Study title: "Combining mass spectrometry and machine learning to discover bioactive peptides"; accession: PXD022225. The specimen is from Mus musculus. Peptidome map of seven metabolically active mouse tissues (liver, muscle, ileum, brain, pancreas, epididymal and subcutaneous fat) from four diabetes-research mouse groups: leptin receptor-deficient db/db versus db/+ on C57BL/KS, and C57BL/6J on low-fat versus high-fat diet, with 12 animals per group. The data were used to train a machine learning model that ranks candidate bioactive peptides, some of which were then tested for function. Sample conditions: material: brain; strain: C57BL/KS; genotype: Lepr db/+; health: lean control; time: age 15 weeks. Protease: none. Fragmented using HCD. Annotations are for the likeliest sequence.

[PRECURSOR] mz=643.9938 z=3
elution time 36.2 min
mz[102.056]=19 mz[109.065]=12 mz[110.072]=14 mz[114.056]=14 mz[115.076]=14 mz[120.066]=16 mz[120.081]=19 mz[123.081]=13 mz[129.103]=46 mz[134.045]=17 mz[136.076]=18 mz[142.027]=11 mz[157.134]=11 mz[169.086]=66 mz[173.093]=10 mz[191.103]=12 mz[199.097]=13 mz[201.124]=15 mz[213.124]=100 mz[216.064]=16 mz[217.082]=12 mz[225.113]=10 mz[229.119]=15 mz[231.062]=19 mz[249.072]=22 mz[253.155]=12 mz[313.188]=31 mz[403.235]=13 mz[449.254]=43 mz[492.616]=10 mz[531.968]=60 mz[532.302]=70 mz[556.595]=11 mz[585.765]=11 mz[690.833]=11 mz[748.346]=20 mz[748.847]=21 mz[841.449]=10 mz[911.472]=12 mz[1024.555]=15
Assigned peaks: 134.05 [y1 +D]; 249.07 [y2 +D]; 911.47 [b9]; 1024.56 [b10 +I]; 841.45 [b16(2+)]; 231.06 [y2-H2O]; 157.13 [a2]; 102.06 [imm. E]
Match: ALARQGANEIKTEALDDD - uncertain, 60% / anything else - uncertain, 40%
Neutral mass: 1928.960 Da